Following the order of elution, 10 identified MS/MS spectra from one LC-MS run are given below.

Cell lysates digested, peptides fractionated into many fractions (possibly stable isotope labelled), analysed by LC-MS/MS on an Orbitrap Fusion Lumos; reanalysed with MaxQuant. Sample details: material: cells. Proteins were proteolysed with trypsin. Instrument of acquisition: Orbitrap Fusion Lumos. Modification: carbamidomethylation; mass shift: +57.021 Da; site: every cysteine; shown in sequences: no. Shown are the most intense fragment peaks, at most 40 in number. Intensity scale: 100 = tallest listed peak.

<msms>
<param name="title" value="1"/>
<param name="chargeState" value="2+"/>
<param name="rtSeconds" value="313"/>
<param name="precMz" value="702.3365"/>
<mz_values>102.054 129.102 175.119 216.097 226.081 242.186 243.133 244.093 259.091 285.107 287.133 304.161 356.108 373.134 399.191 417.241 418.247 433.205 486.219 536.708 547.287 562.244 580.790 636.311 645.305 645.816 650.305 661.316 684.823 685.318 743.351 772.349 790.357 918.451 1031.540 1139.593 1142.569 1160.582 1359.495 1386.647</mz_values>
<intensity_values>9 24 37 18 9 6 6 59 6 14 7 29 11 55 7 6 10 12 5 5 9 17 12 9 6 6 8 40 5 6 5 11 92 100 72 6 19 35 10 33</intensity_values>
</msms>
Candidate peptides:
1. NEELKEVEEER - almost certain
Theoretical neutral mass: 1402.6576 Da
Mass error: +0.6 ppm
Intensity explained: 82%
Backbone bonds with an ion: 10 of 10
Order taken from the database: none
Annotated peaks: imm E (102.054); y1 (175.119); a2 (216.097); b2-H2O (226.081); int LK (242.186); int EL (243.133); b2 (244.093); int EE (259.091); y2-NH3 (287.133); y2 (304.161); b3-NH3 (356.108); b3 (373.134); y3 (433.205); b4 (486.219); y4 (562.244); y9(2+) (580.790); y10-H2O(2+) (636.311); y10(2+) (645.305); y5 (661.316); b6 (743.351); y6-H2O (772.349); y6 (790.357); y7 (918.451); y8 (1031.540); y9-H2O (1142.569); y9 (1160.582)

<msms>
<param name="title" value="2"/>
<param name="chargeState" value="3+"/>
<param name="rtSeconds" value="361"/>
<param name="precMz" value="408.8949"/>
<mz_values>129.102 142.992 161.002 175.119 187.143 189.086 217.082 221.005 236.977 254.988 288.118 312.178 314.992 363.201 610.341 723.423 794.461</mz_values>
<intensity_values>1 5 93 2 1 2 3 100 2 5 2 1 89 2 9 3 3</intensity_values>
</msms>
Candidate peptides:
1. ITSEAIGQLHR - highly likely
Theoretical neutral mass: 1223.6622 Da
Mass error: +0.5 ppm
Intensity explained: 6%
Backbone bonds with an ion: 5 of 10
Order taken from the database: I1-E4, G7-L9
Annotated peaks: y1 (175.119); a2 (187.143); y2 (312.178); y5 (610.341); y6 (723.423); y7 (794.461)

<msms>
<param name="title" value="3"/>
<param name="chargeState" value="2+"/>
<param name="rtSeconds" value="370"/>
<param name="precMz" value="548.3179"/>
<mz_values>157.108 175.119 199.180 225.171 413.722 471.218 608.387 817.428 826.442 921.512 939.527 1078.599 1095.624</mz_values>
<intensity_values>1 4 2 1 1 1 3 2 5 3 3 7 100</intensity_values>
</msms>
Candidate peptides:
1. RLPQLPSER - highly likely
Theoretical neutral mass: 1094.6196 Da
Mass error: +1.5 ppm
Intensity explained: 91%
Backbone bonds with an ion: 4 of 8
Order taken from the database: P3-L5, P6-E8
Annotated peaks: y1-H2O (157.108); y1 (175.119); y7(2+) (413.722); y4-NH3 (471.218); b5 (608.387); y7 (826.442); b8 (921.512); y8 (939.527); p (1095.624)

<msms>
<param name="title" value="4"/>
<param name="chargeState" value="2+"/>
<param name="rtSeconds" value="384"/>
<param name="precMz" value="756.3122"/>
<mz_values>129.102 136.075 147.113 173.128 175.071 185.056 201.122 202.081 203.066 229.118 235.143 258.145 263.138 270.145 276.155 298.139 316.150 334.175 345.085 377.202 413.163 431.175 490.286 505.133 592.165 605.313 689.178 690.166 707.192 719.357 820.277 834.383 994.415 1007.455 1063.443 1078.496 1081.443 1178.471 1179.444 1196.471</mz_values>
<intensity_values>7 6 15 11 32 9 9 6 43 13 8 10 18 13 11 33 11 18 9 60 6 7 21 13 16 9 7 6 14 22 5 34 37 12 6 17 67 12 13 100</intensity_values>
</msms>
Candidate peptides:
1. DSIDSCDNDITEK - almost certain
Theoretical neutral mass: 1510.6093 Da
Mass error: +0.3 ppm
Intensity explained: 80%
Backbone bonds with an ion: 11 of 12
Order taken from the database: D1-S2
Annotated peaks: y1-H2O (129.102); y1 (147.113); int SI-CO (173.128); a2 (175.071); b2-H2O (185.056); int SI (201.122); b2 (203.066); int ID (229.118); y2-H2O (258.145); y2 (276.155); b3-H2O (298.139); b3 (316.150); y3 (377.202); b4-H2O (413.163); b4 (431.175); y4 (490.286); int CDND (505.133); y5 (605.313); y6 (719.357); y7 (834.383); y8 (994.415); y9-H2O (1063.443); y9 (1081.443); y10-H2O (1178.471); y10-NH3 (1179.444); y10 (1196.471)

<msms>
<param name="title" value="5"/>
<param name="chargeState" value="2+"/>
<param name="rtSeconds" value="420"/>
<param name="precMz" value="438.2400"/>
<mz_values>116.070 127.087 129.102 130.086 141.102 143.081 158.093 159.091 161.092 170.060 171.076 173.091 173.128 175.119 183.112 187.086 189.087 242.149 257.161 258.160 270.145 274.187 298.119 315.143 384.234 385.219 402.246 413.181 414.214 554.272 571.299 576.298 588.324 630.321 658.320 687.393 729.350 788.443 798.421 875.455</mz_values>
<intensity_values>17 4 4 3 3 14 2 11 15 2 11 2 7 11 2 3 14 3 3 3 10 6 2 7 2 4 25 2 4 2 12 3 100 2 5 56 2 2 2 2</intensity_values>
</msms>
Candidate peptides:
1. STVWQVR - almost certain
Theoretical neutral mass: 874.4661 Da
Mass error: -0.7 ppm
Intensity explained: 77%
Backbone bonds with an ion: 6 of 6
Order taken from the database: none
Annotated peaks: y1-NH3 (158.093); imm W (159.091); a2 (161.092); b2-H2O (171.076); y1 (175.119); b2 (189.087); y2-NH3 (257.161); b3-H2O (270.145); y2 (274.187); int WQ (315.143); y3-H2O (384.234); y3-NH3 (385.219); y3 (402.246); int VWQ (414.214); y4-NH3 (571.299); y4 (588.324); y5 (687.393); y6 (788.443)

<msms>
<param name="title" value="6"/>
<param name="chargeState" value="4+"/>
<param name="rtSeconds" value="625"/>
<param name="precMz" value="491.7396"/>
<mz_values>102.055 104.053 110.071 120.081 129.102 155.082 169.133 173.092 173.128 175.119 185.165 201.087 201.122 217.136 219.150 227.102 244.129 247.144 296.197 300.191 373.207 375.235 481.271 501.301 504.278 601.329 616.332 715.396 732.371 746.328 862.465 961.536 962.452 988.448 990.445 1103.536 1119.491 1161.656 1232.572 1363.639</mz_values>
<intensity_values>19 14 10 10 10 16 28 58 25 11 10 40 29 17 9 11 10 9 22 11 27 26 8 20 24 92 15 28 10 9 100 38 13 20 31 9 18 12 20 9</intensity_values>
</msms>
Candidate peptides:
1. LMDQIHDHLEMPELSR - highly likely
Theoretical neutral mass: 1962.9292 Da
Mass error: +0.1 ppm
Intensity explained: 34%
Backbone bonds with an ion: 7 of 15
Order taken from the database: L1-H8, L14-S15
Annotated peaks: imm E (102.055); imm M (104.053); imm H (110.071); y1 (175.119); a2 (217.136); y4-NH3(2+) (244.129); y3 (375.235); y4 (504.278); y5 (601.329); y6 (732.371); a8 (962.452); b8 (990.445); b9 (1103.536); b10 (1232.572)
Probable co-eluting peptide: AELSLVFVDKPEK, charge 3, m/z 492.28; its peaks: b2 (201.087); y3 (373.207); y4 (501.301); y5 (616.332); y6 (715.396); y7 (862.465); y8 (961.536); y10 (1161.656)

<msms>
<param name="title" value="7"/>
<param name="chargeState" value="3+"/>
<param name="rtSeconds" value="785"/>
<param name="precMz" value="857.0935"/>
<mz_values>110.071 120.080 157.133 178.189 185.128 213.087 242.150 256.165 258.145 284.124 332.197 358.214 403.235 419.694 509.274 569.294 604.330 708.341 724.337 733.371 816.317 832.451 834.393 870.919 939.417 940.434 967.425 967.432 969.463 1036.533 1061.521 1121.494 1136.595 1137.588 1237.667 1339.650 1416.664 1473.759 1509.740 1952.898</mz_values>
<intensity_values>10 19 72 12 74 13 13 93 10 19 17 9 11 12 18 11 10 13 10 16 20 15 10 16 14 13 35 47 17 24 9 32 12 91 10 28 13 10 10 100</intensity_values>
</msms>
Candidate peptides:
1. AIALFTPDACGLSDPAHVESLQEK - highly likely
Theoretical neutral mass: 2568.2530 Da
Mass error: +2.2 ppm
Intensity explained: 64%
Backbone bonds with an ion: 10 of 23
Order taken from the database: A1-I2, L4-T6, P7-D8, A9-C10, G11-L12, S13-D14, P15-H17, S20-K24
Annotated peaks: imm H (110.071); imm F (120.080); a2 (157.133); b2 (185.128); int PD (213.087); int LQ (242.150); b3 (256.165); y2-H2O (258.145); int PDA (284.124); int ALF (332.197); y10(2+) (569.294); y5 (604.330); y6 (733.371); y7 (832.451); y16(2+) (870.919); y10 (1137.588); y12 (1339.650); y14 (1509.740); y18 (1952.898)
Probable co-eluting peptide: RAETHENEPGPLTVGDELLSQFK, charge 3, m/z 856.43; its peaks: y4 (509.274); b6 (724.337); b8 (967.425); y9 (1036.533); b10 (1121.494)

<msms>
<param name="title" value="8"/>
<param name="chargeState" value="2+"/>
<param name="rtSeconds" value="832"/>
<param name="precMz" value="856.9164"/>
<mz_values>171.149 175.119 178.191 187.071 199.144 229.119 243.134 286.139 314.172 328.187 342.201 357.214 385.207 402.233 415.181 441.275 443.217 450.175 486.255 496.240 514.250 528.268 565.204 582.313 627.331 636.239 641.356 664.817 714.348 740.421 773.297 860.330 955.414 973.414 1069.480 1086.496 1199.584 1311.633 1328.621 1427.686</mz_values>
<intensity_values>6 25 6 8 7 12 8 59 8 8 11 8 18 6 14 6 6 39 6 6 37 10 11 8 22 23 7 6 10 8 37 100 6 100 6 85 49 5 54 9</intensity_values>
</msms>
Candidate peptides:
1. ADVVELLLSHADCDR - almost certain
Theoretical neutral mass: 1711.8199 Da
Mass error: -1.0 ppm
Intensity explained: 91%
Backbone bonds with an ion: 12 of 14
Order taken from the database: A1-D2, C13-D14
Annotated peaks: int VV-CO (171.149); y1 (175.119); b2 (187.071); int VV (199.144); int VE (229.119); int EL (243.134); b3 (286.139); int DVV (314.172); int VVE (328.187); int VEL (342.201); a4 (357.214); b4 (385.207); y3 (450.175); a5 (486.255); b5-H2O (496.240); b5 (514.250); y4 (565.204); b6 (627.331); y5 (636.239); y11(2+) (664.817); y12(2+) (714.348); b7 (740.421); y6 (773.297); y7 (860.330); y8 (973.414); y9-NH3 (1069.480); y9 (1086.496); y10 (1199.584); y11 (1328.621); y12 (1427.686)

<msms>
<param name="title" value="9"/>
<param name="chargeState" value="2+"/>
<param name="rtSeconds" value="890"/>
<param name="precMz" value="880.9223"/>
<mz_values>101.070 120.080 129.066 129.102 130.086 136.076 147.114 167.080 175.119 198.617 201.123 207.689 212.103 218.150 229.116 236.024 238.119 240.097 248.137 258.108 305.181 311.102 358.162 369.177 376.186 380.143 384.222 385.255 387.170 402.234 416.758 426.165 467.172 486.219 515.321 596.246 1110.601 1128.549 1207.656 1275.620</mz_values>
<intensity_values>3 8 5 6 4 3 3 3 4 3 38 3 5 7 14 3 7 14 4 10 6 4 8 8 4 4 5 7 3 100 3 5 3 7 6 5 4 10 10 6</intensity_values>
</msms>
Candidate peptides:
1. DIEQFSTYDFIPSAK - almost certain
Theoretical neutral mass: 1759.8305 Da
Mass error: -0.2 ppm
Intensity explained: 76%
Backbone bonds with an ion: 9 of 14
Order taken from the database: D1-I2, S6-F10
Annotated peaks: imm Q (101.070); imm F (120.080); y1-H2O (129.102); y1-NH3 (130.086); imm Y (136.076); y1 (147.114); a2 (201.123); y2 (218.150); b2 (229.116); int EQ-H2O (240.097); int EQ (258.108); y3 (305.181); b3 (358.162); int DFI (376.186); int TYD (380.143); y4-H2O (384.222); y4 (402.234); int YDF (426.165); b4 (486.219); y5 (515.321); y10 (1128.549); y11 (1275.620)

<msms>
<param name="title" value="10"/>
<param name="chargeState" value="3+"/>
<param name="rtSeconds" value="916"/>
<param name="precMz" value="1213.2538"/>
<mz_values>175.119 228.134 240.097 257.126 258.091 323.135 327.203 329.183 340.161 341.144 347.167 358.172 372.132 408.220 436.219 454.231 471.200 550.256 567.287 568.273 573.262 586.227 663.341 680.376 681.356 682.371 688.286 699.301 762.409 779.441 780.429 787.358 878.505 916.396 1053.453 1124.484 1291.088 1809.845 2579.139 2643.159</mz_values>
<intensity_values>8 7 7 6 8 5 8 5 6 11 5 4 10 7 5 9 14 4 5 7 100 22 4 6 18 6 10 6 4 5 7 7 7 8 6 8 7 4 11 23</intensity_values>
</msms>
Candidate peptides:
1. QQTINLVVVPCNVDIATTEALSM[Oxidation]AHEVDPEGDR - highly likely
Theoretical neutral mass: 3636.7400 Da
Mass error: -0.1 ppm
Intensity explained: 85%
Backbone bonds with an ion: 11 of 32
Order taken from the database: I4-V9, P10-M23, P29-E30, G31-D32
Annotated peaks: y1 (175.119); int IN (228.134); b2-NH3 (240.097); b2 (257.126); int PC (258.091); int NLV (327.203); int TIN (329.183); b3-H2O (340.161); b3-NH3 (341.144); y3 (347.167); b3 (358.172); int PCN (372.132); b4-NH3 (454.231); int VPCN (471.200); b5-H2O (567.287); b5-NH3 (568.273); y5 (573.262); int PCNVD (586.227); b6-H2O (680.376); b6-NH3 (681.356); y6 (688.286); b7-H2O (779.441); b7-NH3 (780.429); y7 (787.358); b8-H2O (878.505); y8 (916.396); y9 (1053.453); y10 (1124.484); y24 (2643.159)